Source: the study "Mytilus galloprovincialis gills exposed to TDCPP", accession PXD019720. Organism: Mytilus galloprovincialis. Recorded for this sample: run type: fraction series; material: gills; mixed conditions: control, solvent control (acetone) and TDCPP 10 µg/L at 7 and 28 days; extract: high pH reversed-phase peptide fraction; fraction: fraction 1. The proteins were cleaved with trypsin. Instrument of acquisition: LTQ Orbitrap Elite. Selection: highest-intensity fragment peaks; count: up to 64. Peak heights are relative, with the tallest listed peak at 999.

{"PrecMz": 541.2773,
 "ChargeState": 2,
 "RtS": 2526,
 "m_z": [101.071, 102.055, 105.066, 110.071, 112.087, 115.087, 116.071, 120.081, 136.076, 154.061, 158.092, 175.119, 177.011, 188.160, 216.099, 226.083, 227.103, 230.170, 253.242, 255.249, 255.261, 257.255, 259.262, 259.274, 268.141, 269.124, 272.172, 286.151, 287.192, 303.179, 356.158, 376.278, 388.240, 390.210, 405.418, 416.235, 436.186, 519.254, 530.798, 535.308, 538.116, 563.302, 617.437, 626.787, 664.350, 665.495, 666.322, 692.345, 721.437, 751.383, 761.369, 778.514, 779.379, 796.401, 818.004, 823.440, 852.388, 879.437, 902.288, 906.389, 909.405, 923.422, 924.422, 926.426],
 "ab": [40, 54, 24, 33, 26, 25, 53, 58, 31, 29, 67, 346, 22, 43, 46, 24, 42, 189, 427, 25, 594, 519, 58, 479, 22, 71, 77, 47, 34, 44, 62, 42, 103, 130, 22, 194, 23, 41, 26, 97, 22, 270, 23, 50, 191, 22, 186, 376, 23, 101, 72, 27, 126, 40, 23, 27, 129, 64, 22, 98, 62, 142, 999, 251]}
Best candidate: [TMT6plex]-GEFESQR
Posterior probability: 99%
Mods: a TMT 6/10/11-plex tag on the N-terminus; Chemical formula: C43[13C]4H73N12[15N]O16; Share of listed intensity explained: 37%; Backbone bonds with an ion: 6 of 6; From protein: Rootletin (MGAL_10B030738, A0A8B6DTX0); Location: 1046-1052
Peak assignments: [(101.071, "Q immonium"), (102.055, "E immonium"), (112.087, "R-NH3 immonium"), (120.081, "F immonium"), (158.092, "y1-NH3"), (175.119, "y1"), (230.170, "cleaved tag"), (286.151, "y2-NH3"), (287.192, "b1"), (303.179, "y2"), (388.240, "a2"), (390.210, "y3"), (416.235, "b2"), (519.254, "y4"), (535.308, "a3"), (563.302, "b3"), (664.350, "a4"), (666.322, "y5"), (692.345, "b4"), (751.383, "a5"), (761.369, "b5-H2O"), (779.379, "b5")]